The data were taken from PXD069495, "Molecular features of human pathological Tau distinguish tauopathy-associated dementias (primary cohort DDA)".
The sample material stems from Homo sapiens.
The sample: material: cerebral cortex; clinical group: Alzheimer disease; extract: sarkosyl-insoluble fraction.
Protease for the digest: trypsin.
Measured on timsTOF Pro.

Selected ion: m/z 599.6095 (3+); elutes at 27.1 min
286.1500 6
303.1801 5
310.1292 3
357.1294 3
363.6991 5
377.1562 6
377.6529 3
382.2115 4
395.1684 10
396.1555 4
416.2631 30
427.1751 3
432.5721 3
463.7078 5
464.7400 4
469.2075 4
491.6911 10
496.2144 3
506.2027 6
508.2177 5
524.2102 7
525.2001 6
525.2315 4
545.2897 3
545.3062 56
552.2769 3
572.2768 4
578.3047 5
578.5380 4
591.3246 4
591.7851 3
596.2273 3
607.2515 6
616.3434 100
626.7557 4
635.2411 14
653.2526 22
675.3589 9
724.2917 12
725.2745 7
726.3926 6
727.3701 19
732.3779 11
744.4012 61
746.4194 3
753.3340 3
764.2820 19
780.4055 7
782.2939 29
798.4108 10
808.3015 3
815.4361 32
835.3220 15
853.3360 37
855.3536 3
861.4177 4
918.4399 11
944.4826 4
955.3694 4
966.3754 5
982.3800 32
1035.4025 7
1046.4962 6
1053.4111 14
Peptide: EQHEEEAEAQAELQR [99%]
Precursor mass error: +5.2 ppm; Share of listed intensity explained: 77%; Bonds covered: 11 of 14; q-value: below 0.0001; Taxon: Homo sapiens; Observed mass: 1795.807 Da
Peak labels: 303.1801 (y(2)), 416.2631 (y(3)), 545.3062 (y(4)), 616.3434 (y(5)), 744.4012 (y(6)), 815.4361 (y(7)), 944.4826 (y(8)), 395.1684 (b(3)), 524.2102 (b(4)), 653.2526 (b(5)), 782.2939 (b(6)), 853.3360 (b(7)), 427.1751 (b(7)²⁺), 982.3800 (b(8)), 491.6911 (b(8)²⁺), 1053.4111 (b(9)), 626.7557 (b(11)²⁺), 286.1500 (y(2)-NH3), 726.3926 (y(6)-H2O), 727.3701 (y(6)-NH3), 363.6991 (y(6)-H2O²⁺), 798.4108 (y(7)-NH3), 377.1562 (b(3)-H2O), 506.2027 (b(4)-H2O), 635.2411 (b(5)-H2O), 764.2820 (b(6)-H2O), 835.3220 (b(7)-H2O), 1035.4025 (b(9)-H2O), 496.2144 (a(4)), 396.1555 (HEE internal)